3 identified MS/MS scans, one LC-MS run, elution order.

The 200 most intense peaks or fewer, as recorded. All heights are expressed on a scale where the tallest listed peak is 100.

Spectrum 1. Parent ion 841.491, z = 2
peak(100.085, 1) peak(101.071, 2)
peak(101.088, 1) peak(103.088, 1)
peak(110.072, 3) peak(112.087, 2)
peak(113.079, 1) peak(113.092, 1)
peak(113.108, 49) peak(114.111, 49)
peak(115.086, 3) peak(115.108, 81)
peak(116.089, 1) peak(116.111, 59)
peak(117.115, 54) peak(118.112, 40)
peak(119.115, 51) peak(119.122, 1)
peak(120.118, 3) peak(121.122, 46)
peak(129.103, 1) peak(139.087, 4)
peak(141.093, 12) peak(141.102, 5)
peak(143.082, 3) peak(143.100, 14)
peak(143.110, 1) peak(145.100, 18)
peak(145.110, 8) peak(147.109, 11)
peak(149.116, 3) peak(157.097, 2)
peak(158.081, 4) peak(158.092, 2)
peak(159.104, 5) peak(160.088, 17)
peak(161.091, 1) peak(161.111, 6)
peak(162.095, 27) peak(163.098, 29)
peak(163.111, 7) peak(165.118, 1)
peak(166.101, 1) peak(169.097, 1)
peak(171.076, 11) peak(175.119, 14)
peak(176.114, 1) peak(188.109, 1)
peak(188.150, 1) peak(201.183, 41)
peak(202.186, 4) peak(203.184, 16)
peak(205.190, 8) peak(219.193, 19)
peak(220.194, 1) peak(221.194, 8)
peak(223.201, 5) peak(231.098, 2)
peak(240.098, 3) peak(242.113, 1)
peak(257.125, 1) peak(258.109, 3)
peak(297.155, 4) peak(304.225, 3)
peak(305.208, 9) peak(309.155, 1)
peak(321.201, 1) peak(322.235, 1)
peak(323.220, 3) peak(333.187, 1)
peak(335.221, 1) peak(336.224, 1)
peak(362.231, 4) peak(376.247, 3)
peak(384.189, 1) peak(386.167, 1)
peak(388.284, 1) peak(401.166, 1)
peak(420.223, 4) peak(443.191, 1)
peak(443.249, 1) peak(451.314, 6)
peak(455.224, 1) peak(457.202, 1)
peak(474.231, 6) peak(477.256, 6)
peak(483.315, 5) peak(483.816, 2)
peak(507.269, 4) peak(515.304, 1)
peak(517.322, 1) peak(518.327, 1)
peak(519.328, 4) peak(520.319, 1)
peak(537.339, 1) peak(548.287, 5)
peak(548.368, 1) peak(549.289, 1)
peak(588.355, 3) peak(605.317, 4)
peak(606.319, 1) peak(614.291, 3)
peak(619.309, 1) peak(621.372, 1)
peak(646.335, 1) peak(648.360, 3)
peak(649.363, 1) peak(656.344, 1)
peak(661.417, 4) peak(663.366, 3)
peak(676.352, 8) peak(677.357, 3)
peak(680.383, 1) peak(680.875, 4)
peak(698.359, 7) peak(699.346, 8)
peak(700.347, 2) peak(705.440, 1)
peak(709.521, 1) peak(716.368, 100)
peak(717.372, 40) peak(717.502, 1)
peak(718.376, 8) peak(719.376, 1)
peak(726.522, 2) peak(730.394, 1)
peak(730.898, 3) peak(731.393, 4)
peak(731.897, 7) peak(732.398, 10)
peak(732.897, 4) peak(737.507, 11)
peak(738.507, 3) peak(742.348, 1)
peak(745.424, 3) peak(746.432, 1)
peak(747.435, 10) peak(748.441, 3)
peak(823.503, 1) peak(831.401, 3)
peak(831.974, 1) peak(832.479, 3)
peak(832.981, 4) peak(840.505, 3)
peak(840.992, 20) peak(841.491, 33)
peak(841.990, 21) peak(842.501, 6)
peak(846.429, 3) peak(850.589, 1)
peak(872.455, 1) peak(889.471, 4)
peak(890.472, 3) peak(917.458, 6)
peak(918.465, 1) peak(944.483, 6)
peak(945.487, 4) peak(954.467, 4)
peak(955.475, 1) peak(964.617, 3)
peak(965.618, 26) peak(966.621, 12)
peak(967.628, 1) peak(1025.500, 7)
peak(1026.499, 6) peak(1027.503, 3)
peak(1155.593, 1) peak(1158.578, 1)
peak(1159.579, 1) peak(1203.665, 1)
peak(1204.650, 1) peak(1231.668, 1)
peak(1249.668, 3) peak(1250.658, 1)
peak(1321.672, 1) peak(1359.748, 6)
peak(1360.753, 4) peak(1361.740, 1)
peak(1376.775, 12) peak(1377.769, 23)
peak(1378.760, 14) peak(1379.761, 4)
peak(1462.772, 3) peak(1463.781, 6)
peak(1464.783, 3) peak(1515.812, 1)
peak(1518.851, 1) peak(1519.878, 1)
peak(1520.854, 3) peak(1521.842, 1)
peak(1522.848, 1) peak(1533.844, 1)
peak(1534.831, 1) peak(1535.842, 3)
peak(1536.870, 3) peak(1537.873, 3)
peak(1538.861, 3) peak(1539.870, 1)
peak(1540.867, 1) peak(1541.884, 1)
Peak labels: Imm-Q 101.071, Imm-R-17 112.087, reporter ion 113.108, reporter ion 114.111, reporter ion 115.108, reporter ion 116.111, reporter ion 117.115, reporter ion 118.112, reporter ion 119.115, reporter ion 119.122, reporter ion 120.118, reporter ion 121.122, y1-17 158.092, y1 175.119, PAQ internal 297.155, y3 333.187, PAQS internal 384.189, y4 420.223, PAQSA internal 455.224, y5 548.287, y5 isotope 549.289, y6 619.309, y7-18 698.359, y7-17 699.346, y7-17 isotope 700.347, a1 709.521, y7 716.368, y7 isotope 717.372, y7 2nd isotope 718.376, y7 3rd isotope 719.376, b1 737.507, b1 isotope 738.507, b9-17^2 745.424, y8 831.401, precursor-18^2 831.974, precursor-17^2 832.479, precursor-17^2 isotope 832.981, precursor^2 840.992, precursor^2 isotope 841.491, precursor^2 2nd isotope 841.990, b2 850.589, y9 944.483, y9 isotope 945.487, b3 965.618, b3 isotope 966.621, b3 2nd isotope 967.628
Likeliest peptide: (itraq8)-K(itraq8)LDPAQSASR selected as M+1 - high

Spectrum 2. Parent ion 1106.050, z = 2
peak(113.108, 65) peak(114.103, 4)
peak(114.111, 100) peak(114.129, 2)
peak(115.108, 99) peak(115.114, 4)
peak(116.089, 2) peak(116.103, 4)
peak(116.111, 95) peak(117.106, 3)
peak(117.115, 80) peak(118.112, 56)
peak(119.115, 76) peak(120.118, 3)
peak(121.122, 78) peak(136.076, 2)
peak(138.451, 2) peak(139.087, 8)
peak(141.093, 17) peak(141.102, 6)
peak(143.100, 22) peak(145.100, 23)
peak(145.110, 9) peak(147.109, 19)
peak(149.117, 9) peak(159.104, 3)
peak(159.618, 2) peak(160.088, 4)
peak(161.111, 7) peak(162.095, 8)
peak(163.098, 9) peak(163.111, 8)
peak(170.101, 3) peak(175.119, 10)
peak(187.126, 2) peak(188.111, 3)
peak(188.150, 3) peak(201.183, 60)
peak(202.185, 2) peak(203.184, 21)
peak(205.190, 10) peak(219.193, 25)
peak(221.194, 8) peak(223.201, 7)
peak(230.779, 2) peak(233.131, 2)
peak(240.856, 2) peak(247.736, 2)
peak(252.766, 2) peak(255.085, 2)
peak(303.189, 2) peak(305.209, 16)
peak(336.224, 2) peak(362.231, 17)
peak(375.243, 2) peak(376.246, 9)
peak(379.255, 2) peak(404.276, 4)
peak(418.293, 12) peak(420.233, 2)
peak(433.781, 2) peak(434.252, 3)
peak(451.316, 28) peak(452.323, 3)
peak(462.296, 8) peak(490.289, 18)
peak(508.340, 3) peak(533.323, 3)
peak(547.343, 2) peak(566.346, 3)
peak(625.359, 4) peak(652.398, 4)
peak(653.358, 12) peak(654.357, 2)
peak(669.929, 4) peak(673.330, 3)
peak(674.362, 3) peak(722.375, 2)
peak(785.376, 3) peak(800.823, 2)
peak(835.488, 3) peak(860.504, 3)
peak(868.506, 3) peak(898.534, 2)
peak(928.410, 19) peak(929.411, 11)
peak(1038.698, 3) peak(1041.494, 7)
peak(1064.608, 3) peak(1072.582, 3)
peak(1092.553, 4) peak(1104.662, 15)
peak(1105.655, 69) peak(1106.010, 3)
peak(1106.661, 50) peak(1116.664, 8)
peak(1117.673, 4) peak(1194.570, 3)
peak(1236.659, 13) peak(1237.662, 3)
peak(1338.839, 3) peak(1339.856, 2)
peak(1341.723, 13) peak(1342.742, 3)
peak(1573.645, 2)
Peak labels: reporter ion 113.108, reporter ion 114.103, reporter ion 114.111, reporter ion 115.108, reporter ion 115.114, reporter ion 116.103, reporter ion 116.111, reporter ion 117.106, reporter ion 117.115, reporter ion 118.112, reporter ion 119.115, reporter ion 120.118, reporter ion 121.122, Imm-Y 136.076, b1 362.231, y1 451.316, y1 isotope 452.323, a2 462.296, b2 490.289, a3 625.359, y3 652.398, b3 653.358, b3 isotope 654.357, b5 928.410, b5 isotope 929.411, b6 1041.494
Likeliest peptide: (itraq8)-GQYC(cam)DIC(cam)TAANSNK(itraq8) selected as M+1 - fairly high; or (itraq8)-GQYC(cam)DIC(cam)TAANSN(deam)K(itraq8) - very low

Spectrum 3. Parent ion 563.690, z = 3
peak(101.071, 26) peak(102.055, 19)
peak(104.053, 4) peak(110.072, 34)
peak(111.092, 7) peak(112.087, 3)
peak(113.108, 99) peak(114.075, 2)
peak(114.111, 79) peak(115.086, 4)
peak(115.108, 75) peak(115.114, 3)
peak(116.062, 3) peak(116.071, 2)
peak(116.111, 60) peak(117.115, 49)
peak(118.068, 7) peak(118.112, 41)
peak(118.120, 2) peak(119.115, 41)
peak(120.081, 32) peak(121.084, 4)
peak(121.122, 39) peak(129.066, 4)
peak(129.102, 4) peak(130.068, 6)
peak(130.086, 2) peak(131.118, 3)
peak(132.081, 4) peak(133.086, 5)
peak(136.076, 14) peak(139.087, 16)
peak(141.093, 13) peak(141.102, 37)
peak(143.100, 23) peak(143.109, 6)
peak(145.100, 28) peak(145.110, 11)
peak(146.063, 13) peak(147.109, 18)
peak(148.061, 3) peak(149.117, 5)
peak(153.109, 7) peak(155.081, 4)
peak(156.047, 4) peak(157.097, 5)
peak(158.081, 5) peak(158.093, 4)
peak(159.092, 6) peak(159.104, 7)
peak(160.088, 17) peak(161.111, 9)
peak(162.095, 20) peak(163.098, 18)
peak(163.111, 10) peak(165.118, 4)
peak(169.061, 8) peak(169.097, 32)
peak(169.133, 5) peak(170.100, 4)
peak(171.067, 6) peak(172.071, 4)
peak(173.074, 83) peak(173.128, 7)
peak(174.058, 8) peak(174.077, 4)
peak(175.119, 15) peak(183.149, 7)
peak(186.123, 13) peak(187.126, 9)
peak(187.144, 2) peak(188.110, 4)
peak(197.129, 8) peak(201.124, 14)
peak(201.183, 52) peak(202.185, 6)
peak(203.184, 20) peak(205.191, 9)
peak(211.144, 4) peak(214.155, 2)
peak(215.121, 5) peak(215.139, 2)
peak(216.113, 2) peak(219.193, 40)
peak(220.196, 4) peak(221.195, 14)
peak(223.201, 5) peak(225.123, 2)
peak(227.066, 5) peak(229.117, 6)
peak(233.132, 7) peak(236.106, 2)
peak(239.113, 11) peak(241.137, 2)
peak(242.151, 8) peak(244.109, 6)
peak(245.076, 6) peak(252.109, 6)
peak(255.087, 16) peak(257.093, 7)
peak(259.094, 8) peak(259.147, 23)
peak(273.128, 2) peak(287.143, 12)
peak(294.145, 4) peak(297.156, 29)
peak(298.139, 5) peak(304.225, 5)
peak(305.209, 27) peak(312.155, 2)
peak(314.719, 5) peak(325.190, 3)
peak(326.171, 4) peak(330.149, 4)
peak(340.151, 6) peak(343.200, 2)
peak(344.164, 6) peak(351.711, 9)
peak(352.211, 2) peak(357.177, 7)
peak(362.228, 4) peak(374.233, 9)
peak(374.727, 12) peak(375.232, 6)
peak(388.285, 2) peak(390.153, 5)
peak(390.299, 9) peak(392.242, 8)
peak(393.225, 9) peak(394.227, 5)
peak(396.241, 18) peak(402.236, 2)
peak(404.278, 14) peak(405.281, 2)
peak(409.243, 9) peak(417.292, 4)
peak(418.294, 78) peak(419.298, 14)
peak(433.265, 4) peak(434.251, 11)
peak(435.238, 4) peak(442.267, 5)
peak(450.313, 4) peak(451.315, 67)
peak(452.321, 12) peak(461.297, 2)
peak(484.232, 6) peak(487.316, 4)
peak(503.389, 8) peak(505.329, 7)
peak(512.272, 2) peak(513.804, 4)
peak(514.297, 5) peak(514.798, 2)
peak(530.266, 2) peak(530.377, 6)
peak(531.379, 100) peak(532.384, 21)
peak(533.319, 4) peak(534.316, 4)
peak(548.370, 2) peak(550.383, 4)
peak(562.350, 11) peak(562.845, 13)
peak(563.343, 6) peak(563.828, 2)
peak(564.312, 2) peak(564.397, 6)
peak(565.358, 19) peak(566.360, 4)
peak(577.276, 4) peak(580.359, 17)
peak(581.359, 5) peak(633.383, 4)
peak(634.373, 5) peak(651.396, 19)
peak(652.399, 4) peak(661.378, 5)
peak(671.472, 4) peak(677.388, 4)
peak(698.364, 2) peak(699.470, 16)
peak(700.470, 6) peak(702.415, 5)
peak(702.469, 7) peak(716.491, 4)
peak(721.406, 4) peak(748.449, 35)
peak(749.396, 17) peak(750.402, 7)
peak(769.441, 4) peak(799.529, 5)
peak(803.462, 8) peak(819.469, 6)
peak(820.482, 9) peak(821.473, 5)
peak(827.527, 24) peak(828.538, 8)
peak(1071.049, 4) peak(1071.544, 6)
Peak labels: Imm-Q 101.071, Imm-E 102.055, reporter ion 113.108, reporter ion 114.111, reporter ion 115.108, reporter ion 115.114, reporter ion 116.111, reporter ion 117.115, reporter ion 118.112, reporter ion 118.120, reporter ion 119.115, reporter ion 121.122, PAQ internal 297.156, PAE internal 298.139, cleaved tag 305.209, y4^2 374.727, y4^2 isotope 375.232, a1 390.299, b1 418.294, b1 isotope 419.298, y1 451.315, y1 isotope 452.321, a2 503.389, b2 531.379, b2 isotope 532.384, y2-18 562.350, y2 580.359, y2 isotope 581.359, y3-18 633.383, y3-17 634.373, y3 651.396, y3 isotope 652.399, a4 671.472, b4 699.470, b4 isotope 700.470, y4 748.449, a5 799.529, b5 827.527, b5 isotope 828.538
Likeliest peptide: (itraq8)-LLPAQLPAEK(itraq8) selected as M+1 - high

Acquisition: The sample was taken from Homo sapiens. The study looks for proteins that differ in uterosacral ligament connective tissue between women with pelvic organ prolapse and control women. Tissue from four prolapse patients and four controls was labelled with iTRAQ, and the labelled samples were pooled and analysed together; candidates were checked by western blot. The sample: material: uterosacral ligament connective tissue. The sample was digested using trypsin. MS/MS acquired on Q Exactive.